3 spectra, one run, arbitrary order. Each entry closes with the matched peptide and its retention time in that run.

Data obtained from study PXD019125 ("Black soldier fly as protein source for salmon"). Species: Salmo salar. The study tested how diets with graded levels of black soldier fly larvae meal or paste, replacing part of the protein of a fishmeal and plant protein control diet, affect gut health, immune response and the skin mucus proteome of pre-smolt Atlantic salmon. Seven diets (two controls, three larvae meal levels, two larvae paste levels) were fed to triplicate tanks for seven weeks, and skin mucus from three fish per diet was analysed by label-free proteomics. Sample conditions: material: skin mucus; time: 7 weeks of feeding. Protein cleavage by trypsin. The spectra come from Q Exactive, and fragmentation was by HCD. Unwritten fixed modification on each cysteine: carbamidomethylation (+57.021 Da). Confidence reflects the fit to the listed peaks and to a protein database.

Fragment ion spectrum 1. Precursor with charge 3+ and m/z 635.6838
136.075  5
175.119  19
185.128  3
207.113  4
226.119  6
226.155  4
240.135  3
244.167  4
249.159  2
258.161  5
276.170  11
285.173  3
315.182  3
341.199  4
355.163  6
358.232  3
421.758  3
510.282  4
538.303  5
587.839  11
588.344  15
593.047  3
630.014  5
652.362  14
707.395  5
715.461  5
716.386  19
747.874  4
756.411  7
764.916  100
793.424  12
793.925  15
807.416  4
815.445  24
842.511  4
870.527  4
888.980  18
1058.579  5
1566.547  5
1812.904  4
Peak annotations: 175.119 is y1; 715.461 is y6; 358.232 is y6^2; 538.303 is y10^2; 587.839 is y11^2; 652.362 is y12^2; 716.386 is y13^2; 764.916 is y14^2; 510.282 is y14^3; 815.445 is y15^2; 888.980 is y16^2; 276.170 is b2; 870.527 is y8-17; 1058.579 is y10-17; 707.395 is y13-18^2; 756.411 is y14-17^2; 258.161 is b2-18; 630.014 is parent-17^3; 185.128 is int(AL); 226.119 is int(PQ); 355.163 is int(PQE); 588.344 is y11^2 M+1
Top candidate: KFTPQEVGMATVTALRR [99%]
tR = 34.1 min

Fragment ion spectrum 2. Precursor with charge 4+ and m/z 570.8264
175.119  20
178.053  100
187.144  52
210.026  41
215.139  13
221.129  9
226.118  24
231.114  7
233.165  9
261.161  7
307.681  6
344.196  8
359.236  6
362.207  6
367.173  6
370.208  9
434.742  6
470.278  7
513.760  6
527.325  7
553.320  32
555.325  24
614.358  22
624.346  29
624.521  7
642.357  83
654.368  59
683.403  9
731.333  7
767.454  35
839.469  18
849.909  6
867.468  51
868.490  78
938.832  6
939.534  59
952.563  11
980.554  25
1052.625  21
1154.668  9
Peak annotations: 175.119 is y1; 359.236 is y3; 553.320 is y5; 654.368 is y6; 767.454 is y7; 868.490 is y8; 939.534 is y9; 470.278 is y9^2; 1052.625 is y10; 555.325 is b5; 642.357 is b6; 370.208 is b7^2; 867.468 is b8; 980.554 is b9; 624.346 is b6-18; 614.358 is a6; 839.469 is a8; 952.563 is a9; 187.144 is int(TI-28); 215.139 is int(TI); 226.118 is int(PQ); 233.165 is int(LF-28); 261.161 is int(LF); 344.196 is int(LFT-18); 362.207 is int(LFT); 367.173 is int(TGHA)
Top candidate: AVREVSPQLFTIATLTGHAIR [99%]
tR = 44.1 min

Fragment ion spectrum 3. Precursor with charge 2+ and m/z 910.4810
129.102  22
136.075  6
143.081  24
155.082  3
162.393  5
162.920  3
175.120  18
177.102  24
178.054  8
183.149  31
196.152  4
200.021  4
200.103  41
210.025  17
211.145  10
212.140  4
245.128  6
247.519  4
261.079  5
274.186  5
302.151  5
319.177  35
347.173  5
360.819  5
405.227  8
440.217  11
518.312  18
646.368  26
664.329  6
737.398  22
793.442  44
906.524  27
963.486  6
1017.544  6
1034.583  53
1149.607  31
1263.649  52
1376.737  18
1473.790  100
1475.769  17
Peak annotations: 175.120 is y1; 274.186 is y2; 405.227 is y3; 518.312 is y4; 646.368 is y5; 793.442 is y6; 906.524 is y7; 1034.583 is y8; 1149.607 is y9; 1263.649 is y10; 1376.737 is y11; 1473.790 is y12; 737.398 is y12^2; 143.081 is b2; 200.103 is b3; 347.173 is b4; 319.177 is a4; 183.149 is int(PL-28); 211.145 is int(PL); 245.128 is int(FP); 302.151 is int(GFP); 440.217 is int(PLND)
Top candidate: AAGFPLNDQLFQLMVR [99%]
tR = 62.2 min